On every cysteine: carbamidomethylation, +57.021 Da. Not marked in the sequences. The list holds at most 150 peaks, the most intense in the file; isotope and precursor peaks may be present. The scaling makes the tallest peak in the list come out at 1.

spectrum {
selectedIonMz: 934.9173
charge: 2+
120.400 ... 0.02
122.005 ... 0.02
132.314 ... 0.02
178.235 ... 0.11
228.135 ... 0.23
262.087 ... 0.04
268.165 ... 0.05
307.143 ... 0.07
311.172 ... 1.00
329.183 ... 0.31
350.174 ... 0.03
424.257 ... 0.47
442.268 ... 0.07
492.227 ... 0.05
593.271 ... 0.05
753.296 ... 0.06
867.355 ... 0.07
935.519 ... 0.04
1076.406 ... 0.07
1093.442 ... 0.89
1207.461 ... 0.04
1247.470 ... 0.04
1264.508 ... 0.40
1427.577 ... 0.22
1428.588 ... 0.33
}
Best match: (+43.01)-AITIYGNPENCTNACK
Reliability: 0.85
Calculated monoisotopic mass: 1867.8193 Da; Mass error: +0.4 ppm; Explained intensity: 93%; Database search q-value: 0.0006; Measured neutral mass: 1867.820 Da; Stretches of unproven order: A1-I2, G6-N7, P8-E9, N13-A14, C15-K16
Peak labels: 307.143 is y2+, 492.227 is y4+, 593.271 is y5+, 753.296 is y6+, 867.355 is y7+, 1093.442 is y9+, 1264.508 is y11+, 1427.577 is y12+, 228.135 is b2+, 329.183 is b3+, 442.268 is b4+, 1076.406 is y9-NH3+, 1247.470 is y11-NH3+, 311.172 is b3-H2O+, 424.257 is b4-H2O+, 262.087 is int CT, 1428.588 is y12+ 13C

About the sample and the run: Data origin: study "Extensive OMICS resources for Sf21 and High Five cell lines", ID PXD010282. Species listed for the study: Spodoptera frugiperda and Trichoplusia ni. Conditions of this sample: strain: High Five; material: cells; extract: tryptic peptides, high pH reversed-phase prefractionated; method: MaxQuant Andromeda peak list, HCD FTMS. Proteolysis: trypsin. These are deconvoluted peaks, so an ion of higher charge, the precursor included, can appear at its 1+ m/z.